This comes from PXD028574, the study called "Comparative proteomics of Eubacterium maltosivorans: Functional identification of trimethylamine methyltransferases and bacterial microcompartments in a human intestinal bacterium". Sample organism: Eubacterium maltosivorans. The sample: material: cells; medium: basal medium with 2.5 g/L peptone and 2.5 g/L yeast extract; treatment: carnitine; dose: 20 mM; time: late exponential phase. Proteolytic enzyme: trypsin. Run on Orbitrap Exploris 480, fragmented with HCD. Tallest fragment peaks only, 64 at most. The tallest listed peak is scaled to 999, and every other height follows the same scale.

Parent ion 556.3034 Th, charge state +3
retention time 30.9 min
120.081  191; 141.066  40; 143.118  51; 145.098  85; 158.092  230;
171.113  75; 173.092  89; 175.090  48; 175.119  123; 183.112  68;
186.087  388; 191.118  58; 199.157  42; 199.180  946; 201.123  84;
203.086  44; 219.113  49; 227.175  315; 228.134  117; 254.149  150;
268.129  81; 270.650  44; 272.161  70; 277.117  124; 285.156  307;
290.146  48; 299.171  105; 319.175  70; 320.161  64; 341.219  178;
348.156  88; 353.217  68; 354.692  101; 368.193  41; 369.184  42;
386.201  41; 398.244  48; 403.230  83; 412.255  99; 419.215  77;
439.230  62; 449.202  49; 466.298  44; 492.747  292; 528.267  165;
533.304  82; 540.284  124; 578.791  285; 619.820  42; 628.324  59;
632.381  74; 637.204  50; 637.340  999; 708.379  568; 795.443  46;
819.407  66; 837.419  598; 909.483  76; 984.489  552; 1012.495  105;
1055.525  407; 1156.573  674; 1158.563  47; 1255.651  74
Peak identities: 120.081 [imm. F]; 143.118 [internal AV-CO]; 145.098 [internal TA-CO]; 158.092 [y1-NH3]; 171.113 [internal AV]; 173.092 [internal TA]; 175.119 [y1]; 183.112 [internal VT-H2O]; 186.087 [internal NA]; 191.118 [internal AF-CO]; 199.180 [a2]; 201.123 [internal VT]; 219.113 [internal AF]; 227.175 [b2]; 228.134 [internal LN]; 254.149 [internal AVT-H2O]; 270.650 [y4++]; 272.161 [internal AVT]; 277.117 [internal FE]; 285.156 [internal NAV]; 290.146 [y2]; 299.171 [internal LNA]; 319.175 [y5++]; 320.161 [internal TAF]; 341.219 [b3]; 348.156 [internal AFE]; 354.692 [y6++]; 386.201 [y3-NH3]; 403.230 [y3]; 412.255 [b4]; 419.215 [y7++]; 449.202 [internal TAFE]; 492.747 [y8++]; 528.267 [y9++]; 540.284 [y4]; 578.791 [y10++]; 628.324 [y11++]; 637.340 [y5]; 708.379 [y6]; 819.407 [y7-H2O]; 837.419 [y7]; 984.489 [y8]; 1055.525 [y9]; 1156.573 [y10]; 1255.651 [y11]
Top hit: LLNAVTAFEAPHLDR, probability 99%
Mods: none; Chemical formula: C75H119N21O22; Bond coverage: 13 of 14; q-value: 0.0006; From protein: Phosphate butyryltransferase (CPZ25_017115, A0A4P9CBH7); Location: 123-137; Organism: Eubacterium maltosivorans; Observed mass: 1665.888 Da
Looks chimeric with: VCNYVSWIK (2+, m/z 556.28): 203.086 [b2]; 533.304 [y4]; 795.443 [y6]; 909.483 [y7]; 1012.495 [y8]